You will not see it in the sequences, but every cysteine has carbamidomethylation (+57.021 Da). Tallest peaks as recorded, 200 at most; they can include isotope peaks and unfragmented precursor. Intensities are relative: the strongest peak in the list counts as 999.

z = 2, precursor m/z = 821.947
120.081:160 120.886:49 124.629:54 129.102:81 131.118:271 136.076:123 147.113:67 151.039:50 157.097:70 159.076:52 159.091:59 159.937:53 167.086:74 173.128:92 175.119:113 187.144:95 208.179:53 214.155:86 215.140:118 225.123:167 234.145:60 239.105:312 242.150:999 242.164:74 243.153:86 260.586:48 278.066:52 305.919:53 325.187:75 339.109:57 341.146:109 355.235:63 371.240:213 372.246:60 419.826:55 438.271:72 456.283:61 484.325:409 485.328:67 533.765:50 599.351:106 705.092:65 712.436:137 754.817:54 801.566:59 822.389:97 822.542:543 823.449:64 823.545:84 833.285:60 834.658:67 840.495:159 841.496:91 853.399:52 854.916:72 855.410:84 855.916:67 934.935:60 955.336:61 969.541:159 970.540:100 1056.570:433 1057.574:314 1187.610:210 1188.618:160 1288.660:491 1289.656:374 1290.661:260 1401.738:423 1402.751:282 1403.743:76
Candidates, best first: {"LQITMSEQLDLPVR": "99%"}
Modified residues: none; Elemental formula: C71H123N19O23S; Intensity explained: 63%; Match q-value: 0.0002; Protein: Importin-7 (IPO7, O95373); Residues: 40-53; Taxon: Homo sapiens; Termini: one end was not made by the enzyme
Identified fragments: b2 242.15 | y11 1288.66 | y9 1056.57 | y12 1401.74 | y4 484.33 | y11 isotope 1289.66 | y9 isotope 1057.57 | y12 isotope 1402.75 | y11 2nd isotope 1290.66 | y3 371.24 | y10 1187.61 | b2-NH3 225.12 | y10 isotope 1188.62 | y7 840.50 | y8 969.54 | y6 712.44 | internal IT 215.14 | y1 175.12 | y5 599.35 | y8 isotope 970.54 | internal IT-CO 187.14 | y7 isotope 841.50 | a2 214.16 | b2 isotope 243.15 | y12 2nd isotope 1403.74 | b4-H2O 438.27 | y4 isotope 485.33 | b3 355.24 | b4 456.28 | y3 isotope 372.25

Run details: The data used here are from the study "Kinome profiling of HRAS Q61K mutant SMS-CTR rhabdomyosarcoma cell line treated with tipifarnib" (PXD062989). The sample analysed here came from Homo sapiens. Cell lysates (1 mg protein) enriched on multiplexed kinase inhibitor beads, eluted, reduced/alkylated, trypsin digested, C18 desalted; 120-min nanoLC gradient on 25 cm EASY-Spray C18, Orbitrap Exploris 480 DDA HCD. The digesting enzyme was trypsin. Fragment ions were generated by HCD.